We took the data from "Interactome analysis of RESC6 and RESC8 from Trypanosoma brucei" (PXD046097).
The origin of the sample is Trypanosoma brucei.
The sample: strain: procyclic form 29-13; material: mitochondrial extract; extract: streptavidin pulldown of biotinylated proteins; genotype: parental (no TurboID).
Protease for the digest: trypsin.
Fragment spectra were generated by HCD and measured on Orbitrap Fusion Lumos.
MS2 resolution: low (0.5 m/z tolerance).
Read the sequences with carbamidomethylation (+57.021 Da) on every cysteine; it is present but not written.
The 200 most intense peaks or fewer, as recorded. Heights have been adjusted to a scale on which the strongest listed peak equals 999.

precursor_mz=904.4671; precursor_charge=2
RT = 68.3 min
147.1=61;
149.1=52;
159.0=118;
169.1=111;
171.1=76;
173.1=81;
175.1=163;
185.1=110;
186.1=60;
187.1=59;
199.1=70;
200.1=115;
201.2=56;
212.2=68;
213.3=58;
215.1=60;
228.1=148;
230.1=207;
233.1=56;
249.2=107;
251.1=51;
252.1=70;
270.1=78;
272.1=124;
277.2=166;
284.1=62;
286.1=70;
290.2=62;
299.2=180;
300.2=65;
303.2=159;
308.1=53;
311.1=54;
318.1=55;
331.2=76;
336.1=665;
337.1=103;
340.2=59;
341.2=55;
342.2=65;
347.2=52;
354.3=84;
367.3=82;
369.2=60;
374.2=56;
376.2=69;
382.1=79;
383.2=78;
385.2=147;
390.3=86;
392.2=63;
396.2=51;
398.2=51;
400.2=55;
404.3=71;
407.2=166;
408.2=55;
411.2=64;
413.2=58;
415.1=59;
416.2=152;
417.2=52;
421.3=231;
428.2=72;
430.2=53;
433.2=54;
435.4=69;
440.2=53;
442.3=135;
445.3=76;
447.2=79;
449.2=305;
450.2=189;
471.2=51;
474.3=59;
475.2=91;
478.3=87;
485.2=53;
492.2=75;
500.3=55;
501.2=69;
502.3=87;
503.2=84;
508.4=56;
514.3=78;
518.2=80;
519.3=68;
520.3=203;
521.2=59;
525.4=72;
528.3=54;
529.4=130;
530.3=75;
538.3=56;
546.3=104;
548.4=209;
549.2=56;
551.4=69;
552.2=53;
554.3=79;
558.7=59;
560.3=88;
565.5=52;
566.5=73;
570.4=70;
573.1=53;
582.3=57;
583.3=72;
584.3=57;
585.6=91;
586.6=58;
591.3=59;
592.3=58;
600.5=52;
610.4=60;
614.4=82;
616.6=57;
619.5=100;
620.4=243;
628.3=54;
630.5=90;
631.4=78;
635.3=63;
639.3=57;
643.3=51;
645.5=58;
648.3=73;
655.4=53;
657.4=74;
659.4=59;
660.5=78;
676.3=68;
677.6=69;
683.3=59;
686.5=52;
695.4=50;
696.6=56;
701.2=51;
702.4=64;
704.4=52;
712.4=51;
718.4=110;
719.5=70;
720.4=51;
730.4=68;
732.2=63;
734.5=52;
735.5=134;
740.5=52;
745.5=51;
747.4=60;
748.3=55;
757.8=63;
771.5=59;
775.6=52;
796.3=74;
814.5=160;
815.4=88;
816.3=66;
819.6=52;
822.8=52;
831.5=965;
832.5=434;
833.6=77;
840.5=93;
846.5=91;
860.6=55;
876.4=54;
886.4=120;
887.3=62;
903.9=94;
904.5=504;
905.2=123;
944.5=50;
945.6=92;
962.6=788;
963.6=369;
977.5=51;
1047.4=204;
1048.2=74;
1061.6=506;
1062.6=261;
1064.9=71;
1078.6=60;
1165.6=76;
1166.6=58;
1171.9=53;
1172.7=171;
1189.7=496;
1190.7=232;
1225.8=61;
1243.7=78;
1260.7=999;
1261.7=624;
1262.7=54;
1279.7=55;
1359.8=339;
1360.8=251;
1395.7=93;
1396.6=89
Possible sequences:
* GDYLVAQVMPNGLFGAR | 99%
Chemical formula: C81H126N22O23S | Calculated mass: 1806.9087 Da | Precursor error: +6.1 ppm | Intensity explained: 44% | Cleavages seen: 12 of 16 | Source protein: Radial spoke protein RSP9 (Tb08.12O16.380, Q57YF0) | Protein positions: 52-68 | Neutral mass: 1806.920 Da | Residues the ladder does not order: G1-D2, G12-F14, G15-A16
Peak labels:
173.1: b2
175.1: y1
228.1: y2-18
303.2: y3
318.1: b3-18
336.1: b3
416.2: y8^2+
421.3: a4
449.2: b4
520.3: a5
548.4: b5
549.2: b5 isotope
591.3: a6
619.5: b6
620.4: y6
730.4: b7-17
734.5: y7
747.4: b7
814.5: y8-17
815.4: y8-17 isotope
831.5: y8
832.5: y8 isotope
846.5: b8
945.6: y9-17
962.6: y9
963.6: y9 isotope
977.5: b9
1061.6: y10
1062.6: y10 isotope
1172.7: y11-17
1189.7: y11
1190.7: y11 isotope
1243.7: y12-17
1260.7: y12
1261.7: y12 isotope
1359.8: y13
1360.8: y13 isotope